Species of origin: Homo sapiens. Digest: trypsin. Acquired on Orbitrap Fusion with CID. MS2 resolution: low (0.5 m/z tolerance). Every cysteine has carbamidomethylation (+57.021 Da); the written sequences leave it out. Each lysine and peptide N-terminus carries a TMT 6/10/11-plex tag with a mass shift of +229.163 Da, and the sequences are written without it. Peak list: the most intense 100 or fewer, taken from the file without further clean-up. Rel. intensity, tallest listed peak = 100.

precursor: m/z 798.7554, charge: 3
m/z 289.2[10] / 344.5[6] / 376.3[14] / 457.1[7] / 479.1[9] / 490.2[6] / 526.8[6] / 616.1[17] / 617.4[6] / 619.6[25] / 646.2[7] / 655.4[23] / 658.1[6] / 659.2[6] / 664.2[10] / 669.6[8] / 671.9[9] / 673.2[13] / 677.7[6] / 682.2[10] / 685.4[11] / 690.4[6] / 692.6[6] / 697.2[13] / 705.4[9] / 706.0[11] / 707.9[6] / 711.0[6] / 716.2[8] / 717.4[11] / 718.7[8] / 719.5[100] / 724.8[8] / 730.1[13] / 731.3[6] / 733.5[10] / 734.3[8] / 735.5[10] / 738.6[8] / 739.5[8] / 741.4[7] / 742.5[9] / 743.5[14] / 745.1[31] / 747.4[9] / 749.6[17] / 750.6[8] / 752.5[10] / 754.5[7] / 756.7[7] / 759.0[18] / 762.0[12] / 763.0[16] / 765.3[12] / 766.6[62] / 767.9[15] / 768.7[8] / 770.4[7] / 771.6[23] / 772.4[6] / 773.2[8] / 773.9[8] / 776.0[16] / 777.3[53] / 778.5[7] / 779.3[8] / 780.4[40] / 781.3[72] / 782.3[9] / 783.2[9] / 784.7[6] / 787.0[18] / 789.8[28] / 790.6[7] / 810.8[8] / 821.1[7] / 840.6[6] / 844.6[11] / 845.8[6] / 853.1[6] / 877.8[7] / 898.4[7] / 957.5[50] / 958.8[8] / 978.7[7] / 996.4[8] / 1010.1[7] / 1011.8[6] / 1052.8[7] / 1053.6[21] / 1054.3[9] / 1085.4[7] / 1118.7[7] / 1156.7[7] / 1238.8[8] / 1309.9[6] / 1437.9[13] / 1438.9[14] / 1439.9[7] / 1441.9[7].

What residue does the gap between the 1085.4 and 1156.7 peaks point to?
Between the peaks lies a gap of 71.3, matching alanine (A), for which the residue mass is 71.0.

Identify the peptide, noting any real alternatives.
- RVYIGSFWAQPLQNTDNR, 0.99

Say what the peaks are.
mz,ion
289.2,y(2)
655.4,b(9)^2
671.9,y(11)^2
719.5,b(10)^2
743.5,b(4)-18
745.1,y(12)^2
747.4,y(6)
759.0,b(11)-18^2
957.5,y(8)
1052.8,b(7)
1053.6,b(16)^2
1085.4,y(9)
1156.7,y(10)
1238.8,b(8)
1309.9,b(9)
1437.9,b(10)
1438.9,b(10) 13C